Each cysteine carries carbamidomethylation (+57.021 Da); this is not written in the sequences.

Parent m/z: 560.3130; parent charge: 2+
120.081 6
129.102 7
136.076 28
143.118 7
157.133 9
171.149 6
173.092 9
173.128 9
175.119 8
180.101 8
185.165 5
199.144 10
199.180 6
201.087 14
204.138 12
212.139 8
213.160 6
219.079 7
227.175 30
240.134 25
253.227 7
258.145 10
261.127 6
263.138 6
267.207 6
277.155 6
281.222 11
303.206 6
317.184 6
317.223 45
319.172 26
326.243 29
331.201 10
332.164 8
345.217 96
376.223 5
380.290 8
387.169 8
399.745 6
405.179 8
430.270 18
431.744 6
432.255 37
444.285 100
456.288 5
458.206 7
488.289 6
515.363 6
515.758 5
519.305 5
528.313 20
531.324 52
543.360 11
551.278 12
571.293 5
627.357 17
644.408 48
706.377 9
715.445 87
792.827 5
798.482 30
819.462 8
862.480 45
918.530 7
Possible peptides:
1. GSIM[Oxidation]ALVIGSR, probability 99%
Mods: oxidation on M4; Molecular formula: C47H86N14O15S; Monoisotopic mass: 1118.6118 Da; Mass error: -0.3 ppm; Bonds covered: 8 of 10; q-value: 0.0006; Neutral mass: 1118.611 Da
Ion assignments:
715.445,y7
531.324,y5
644.408,y6
862.480,y8
432.255,y4
798.482,y8-CH4SO
326.243,internal-LVI
319.172,y3
240.134,b3-H2O
528.313,parent-CH4SO²⁺
258.145,b3
332.164,internal-IM[Oxidation]A
175.119,y1
387.169,b4-H2O
405.179,b4
458.206,b5-H2O
399.745,y8-CH4SO²⁺
488.289,y9²⁺
431.744,y8²⁺
456.288,y9-CH4SO²⁺
571.293,b6-H2O

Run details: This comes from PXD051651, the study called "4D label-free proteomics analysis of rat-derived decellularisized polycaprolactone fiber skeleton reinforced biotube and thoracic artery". The sample was obtained from Rattus norvegicus. Sample conditions: material: decellularized polycaprolactone fiber reinforced biotube. The proteins were cleaved with trypsin. The instrument in this experiment was Orbitrap Fusion; ions were fragmented by HCD.